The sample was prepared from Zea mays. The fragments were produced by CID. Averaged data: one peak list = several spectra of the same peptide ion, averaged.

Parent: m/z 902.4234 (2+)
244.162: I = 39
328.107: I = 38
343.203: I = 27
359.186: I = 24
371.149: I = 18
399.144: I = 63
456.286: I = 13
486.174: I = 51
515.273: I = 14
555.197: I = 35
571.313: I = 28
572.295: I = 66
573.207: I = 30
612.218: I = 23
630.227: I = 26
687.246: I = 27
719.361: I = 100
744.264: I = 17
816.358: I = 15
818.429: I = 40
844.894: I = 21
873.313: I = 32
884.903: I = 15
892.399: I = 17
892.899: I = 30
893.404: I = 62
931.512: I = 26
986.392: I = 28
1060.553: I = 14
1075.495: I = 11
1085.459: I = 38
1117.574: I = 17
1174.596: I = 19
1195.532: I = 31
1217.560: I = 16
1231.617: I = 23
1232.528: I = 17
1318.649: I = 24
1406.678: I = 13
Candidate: DPDASSGGGELVFGGVDPK
P(correct): 0.99
Alternatives: -
Formula: C77H118N20O30; Theoretical neutral mass: 1802.8323 Da; Explained intensity: 81%; Cleavages seen: 15 of 18
Peak labels: 244.16 [y(2)] | 328.11 [b(3)] | 359.19 [y(3)] | 371.15 [a(4)] | 399.14 [b(4)] | 486.17 [b(5)] | 515.27 [y(5)] | 555.20 [b(6)-H2O] | 572.30 [y(6)] | 573.21 [b(6)] | 612.22 [b(7)-H2O] | 630.23 [b(7)] | 687.25 [b(8)] | 719.36 [y(7)] | 744.26 [b(9)] | 818.43 [y(8)] | 844.89 [y(18)++] | 873.31 [b(10)] | 893.40 [precursor-H2O++] | 931.51 [y(9)] | 986.39 [b(11)] | 1060.55 [y(10)] | 1085.46 [b(12)] | 1117.57 [y(11)] | 1174.60 [y(12)] | 1231.62 [y(13)] | 1232.53 [b(13)] | 1318.65 [y(14)]